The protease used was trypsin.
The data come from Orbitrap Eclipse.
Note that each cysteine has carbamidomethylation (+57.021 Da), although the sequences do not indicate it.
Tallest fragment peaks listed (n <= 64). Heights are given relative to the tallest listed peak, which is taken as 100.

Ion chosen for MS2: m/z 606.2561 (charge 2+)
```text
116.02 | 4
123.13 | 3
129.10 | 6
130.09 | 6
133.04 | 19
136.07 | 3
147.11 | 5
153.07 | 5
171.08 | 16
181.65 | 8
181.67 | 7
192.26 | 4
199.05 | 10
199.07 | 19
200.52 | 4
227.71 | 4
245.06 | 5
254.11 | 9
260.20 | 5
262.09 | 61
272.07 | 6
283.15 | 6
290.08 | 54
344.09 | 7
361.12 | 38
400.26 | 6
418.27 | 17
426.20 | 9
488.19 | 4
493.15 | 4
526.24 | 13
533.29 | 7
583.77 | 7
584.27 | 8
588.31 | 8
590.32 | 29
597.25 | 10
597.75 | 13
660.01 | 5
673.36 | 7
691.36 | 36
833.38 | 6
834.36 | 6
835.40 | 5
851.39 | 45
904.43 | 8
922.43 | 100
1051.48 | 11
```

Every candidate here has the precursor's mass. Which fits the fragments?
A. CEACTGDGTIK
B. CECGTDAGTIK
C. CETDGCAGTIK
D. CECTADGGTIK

A fits best. The counts of b and y ions that match are 13 for A, 7 for B, 7 for C and 8 for D.

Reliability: high
Fragment ions: [(147.11, "y1+"), (260.20, "y2+"), (418.27, "y4+"), (533.29, "y5+"), (590.32, "y6+"), (691.36, "y7+"), (851.39, "y8+"), (426.20, "y8++"), (922.43, "y9+"), (1051.48, "y10+"), (526.24, "y10++"), (290.08, "b2+"), (361.12, "b3+"), (129.10, "y1-H2O+"), (130.09, "y1-NH3+"), (400.26, "y4-H2O+"), (673.36, "y7-H2O+"), (833.38, "y8-H2O+"), (834.36, "y8-NH3+"), (904.43, "y9-H2O+"), (272.07, "b2-H2O+"), (133.04, "a1+"), (262.09, "a2+"), (597.25, "precursor-H2O++"), (597.75, "precursor-NH3++")]